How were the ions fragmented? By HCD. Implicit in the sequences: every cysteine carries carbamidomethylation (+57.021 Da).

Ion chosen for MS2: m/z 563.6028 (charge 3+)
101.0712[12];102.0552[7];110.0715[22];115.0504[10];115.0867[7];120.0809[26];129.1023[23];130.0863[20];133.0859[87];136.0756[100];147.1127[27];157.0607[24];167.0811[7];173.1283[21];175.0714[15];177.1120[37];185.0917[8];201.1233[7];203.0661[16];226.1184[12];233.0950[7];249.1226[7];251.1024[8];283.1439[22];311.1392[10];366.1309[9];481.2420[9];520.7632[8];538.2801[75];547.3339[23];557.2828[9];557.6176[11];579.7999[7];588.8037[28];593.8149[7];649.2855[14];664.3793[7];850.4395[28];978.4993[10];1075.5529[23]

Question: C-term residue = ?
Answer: K = lysine.

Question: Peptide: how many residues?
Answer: Length: 14 residues.

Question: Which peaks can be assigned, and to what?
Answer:
y1 +K	147.1127
y5	664.3793
y7 +GE	850.4395
y8 +Q	978.4993
y9 +P	1075.5529
y9^2	538.2801
y10^2 +T	588.8037
b2 +SD	203.0661
b3 +Y	366.1309
y1-H2O	129.1023
y1-NH3	130.0863
y8-NH3^2	481.2420
y10-H2O^2	579.7999
a2	175.0714
int PQ	226.1184
int FT	249.1226
int YF-CO	283.1439
int YF	311.1392
imm. Q	101.0712
imm. E	102.0552
imm. F	120.0809
imm. Y	136.0756

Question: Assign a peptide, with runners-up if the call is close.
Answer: SDYFTPQGEFRVDK
Confidence: 99%
Alternatives: nothing close

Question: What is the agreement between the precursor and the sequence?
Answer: The calculated m/z is 563.6020, so the error is +1.4 ppm.

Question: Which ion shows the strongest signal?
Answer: The peak at m/z 136.0756 comes from imm. Y, that is, the immonium ion of tyrosine.